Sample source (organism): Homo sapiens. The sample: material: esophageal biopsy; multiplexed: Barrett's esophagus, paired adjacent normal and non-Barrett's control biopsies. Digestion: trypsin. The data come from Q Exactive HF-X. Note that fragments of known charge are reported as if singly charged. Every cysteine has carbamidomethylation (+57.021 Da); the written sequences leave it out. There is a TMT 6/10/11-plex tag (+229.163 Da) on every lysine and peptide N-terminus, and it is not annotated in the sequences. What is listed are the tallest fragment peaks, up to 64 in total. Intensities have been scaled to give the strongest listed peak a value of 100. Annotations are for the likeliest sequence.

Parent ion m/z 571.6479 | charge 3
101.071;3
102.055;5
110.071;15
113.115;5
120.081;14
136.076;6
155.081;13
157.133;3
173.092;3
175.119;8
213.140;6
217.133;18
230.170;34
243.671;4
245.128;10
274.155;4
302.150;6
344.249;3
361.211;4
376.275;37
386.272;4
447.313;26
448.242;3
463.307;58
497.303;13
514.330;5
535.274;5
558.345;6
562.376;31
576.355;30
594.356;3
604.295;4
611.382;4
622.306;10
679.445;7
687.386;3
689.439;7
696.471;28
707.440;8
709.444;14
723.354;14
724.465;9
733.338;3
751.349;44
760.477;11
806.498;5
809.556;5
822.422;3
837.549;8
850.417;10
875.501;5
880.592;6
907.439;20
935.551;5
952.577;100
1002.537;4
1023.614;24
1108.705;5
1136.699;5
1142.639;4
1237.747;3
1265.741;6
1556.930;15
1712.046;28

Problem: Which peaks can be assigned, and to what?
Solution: y1 +K (376.275) | y2 +S (463.307) | y3 +V (562.376) | y4 +F (709.444) | y5 +P (806.498) | b1 +M (361.211) | b2 +S (448.242) | b3 +S (535.274) | b4 +S (622.306) | b5 +E (751.349) | b6 +V (850.417) | b7 +G (907.439) | b4-H2O (604.295) | b5-H2O (733.338) | a5 (723.354) | a6 (822.422) | int. GPF (302.150) | imm E (102.055) | imm F (120.081) | intact tag (230.170)

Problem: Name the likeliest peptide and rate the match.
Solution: MSSSEVGPFVSK, probability 99%

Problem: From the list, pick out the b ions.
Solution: b1, b2, b3, b4, b5, b6 and b7.

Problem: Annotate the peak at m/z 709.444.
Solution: The annotation at m/z 709.444 is y4, which stands for the last 4 residues (FVSK), charge 1+.